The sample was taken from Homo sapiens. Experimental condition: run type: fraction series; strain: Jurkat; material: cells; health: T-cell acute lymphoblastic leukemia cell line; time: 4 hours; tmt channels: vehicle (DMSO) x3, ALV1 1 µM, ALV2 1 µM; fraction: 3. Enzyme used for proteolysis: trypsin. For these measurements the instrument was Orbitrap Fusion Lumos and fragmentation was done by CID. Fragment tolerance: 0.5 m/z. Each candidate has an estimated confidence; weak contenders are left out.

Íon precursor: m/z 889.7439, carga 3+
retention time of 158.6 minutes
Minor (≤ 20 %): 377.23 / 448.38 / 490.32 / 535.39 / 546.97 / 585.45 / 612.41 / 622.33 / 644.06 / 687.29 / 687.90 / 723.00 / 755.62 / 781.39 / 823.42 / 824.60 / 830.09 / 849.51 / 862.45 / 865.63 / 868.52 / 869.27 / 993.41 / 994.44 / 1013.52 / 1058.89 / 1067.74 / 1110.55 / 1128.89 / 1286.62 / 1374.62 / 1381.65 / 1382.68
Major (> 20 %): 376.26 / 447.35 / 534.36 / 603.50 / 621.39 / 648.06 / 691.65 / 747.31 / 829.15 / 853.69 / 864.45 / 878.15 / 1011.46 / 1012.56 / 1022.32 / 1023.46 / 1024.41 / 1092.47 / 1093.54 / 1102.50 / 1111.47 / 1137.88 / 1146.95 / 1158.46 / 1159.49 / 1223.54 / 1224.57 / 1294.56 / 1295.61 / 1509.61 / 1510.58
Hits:
* [TMT6plex]-SGEEDFESLASQFS[Formyl]DC[Carbamidomethyl]SSAK[TMT6plex] [good, 90%]
Mass error: +1.5 ppm; Intensity explained: 64%; Backbone bonds with an ion: 13 of 19; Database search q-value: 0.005; Source protein: Peptidyl-prolyl cis-trans isomerase NIMA-interacting 1 (PIN1, Q13526); Residues: 98-117; Organism: Homo sapiens; Order not shown by the fragments: S1-D5, F6-E7, S14-D15
Identified fragments: 376.26 y1 | 377.23 y1 isotope | 447.35 y2 | 448.38 y2 isotope | 534.36 y3 | 535.39 y3 isotope | 612.41 b9^2 | 621.39 y4 | 622.33 y4 isotope | 644.06 y9^2 | 648.06 b10^2 | 687.29 y10^2 | 691.65 b11^2 | 723.00 y11^2 | 747.31 b5 | 755.62 b12^2 | 781.39 y5 | 829.15 b13^2 | 993.41 y7-H2O | 1011.46 y7 | 1012.56 y7 isotope | 1023.46 b7 | 1024.41 b16^2 | 1067.74 b17^2 | 1092.47 b8-H2O | 1110.55 b8 | 1146.95 b19^2 | 1158.46 y8 | 1159.49 y8 isotope | 1223.54 b9 | 1224.57 b9 isotope | 1286.62 y9 | 1294.56 b10 | 1295.61 b10 isotope | 1381.65 b11 | 1509.61 b12